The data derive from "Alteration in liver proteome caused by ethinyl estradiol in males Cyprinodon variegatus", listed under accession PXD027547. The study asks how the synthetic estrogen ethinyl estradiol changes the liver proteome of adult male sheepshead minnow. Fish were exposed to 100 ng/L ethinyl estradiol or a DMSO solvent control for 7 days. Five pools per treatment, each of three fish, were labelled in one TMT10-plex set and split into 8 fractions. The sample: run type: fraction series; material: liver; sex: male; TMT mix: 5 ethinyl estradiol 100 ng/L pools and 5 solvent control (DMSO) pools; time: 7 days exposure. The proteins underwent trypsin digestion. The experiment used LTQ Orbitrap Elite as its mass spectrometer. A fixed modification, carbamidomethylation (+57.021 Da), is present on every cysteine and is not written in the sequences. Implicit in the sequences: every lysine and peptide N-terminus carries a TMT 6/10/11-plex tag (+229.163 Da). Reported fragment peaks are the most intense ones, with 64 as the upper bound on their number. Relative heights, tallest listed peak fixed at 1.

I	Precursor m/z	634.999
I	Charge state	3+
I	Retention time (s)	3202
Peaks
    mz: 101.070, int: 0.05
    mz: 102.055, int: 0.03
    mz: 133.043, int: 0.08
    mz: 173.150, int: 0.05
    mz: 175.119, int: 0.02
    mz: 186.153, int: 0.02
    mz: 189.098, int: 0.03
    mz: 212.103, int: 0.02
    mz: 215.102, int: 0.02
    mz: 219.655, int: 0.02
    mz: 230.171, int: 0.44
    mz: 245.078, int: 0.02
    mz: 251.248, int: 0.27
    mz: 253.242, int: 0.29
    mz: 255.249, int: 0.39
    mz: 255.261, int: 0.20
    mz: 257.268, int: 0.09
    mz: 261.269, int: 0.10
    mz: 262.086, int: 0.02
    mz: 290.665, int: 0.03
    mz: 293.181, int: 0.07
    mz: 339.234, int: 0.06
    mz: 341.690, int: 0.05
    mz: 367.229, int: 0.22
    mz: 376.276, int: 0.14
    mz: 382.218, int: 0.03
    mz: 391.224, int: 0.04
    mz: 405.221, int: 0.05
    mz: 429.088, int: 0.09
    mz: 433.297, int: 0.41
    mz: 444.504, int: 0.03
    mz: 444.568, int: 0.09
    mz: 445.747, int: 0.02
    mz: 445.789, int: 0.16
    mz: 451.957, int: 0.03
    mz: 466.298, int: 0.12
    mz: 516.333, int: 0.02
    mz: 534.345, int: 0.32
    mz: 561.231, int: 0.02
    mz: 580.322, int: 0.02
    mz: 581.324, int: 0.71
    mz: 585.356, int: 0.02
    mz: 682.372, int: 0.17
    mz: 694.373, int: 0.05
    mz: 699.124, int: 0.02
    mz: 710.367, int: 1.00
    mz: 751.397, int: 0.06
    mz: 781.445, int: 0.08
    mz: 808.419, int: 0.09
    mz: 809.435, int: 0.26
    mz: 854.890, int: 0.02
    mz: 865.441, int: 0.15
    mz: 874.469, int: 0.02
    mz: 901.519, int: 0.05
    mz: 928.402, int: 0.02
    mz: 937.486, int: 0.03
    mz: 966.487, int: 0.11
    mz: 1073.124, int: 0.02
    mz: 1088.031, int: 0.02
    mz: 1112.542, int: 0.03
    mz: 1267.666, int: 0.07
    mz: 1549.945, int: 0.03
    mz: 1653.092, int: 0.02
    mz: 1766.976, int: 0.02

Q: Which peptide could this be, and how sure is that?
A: HVDEVQTGGGCTGK (very strong, 99%)

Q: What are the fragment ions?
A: 101.070 [imm(Q)], 102.055 [imm(E)], 133.043 [imm(C(cam))], 215.102 [internal VD], 230.171 [tag ion], 245.078 [internal DE], 262.086 [internal CT], 339.234 [a1], 367.229 [b1], 376.276 [y1], 405.221 [b5 2+], 433.297 [y2], 466.298 [b2], 516.333 [y3-H2O], 534.345 [y3], 581.324 [b3], 682.372 [a4], 694.373 [y4], 710.367 [b4], 751.397 [y5], 781.445 [a5], 808.419 [y6], 809.435 [b5], 865.441 [y7], 937.486 [b6], 966.487 [y8]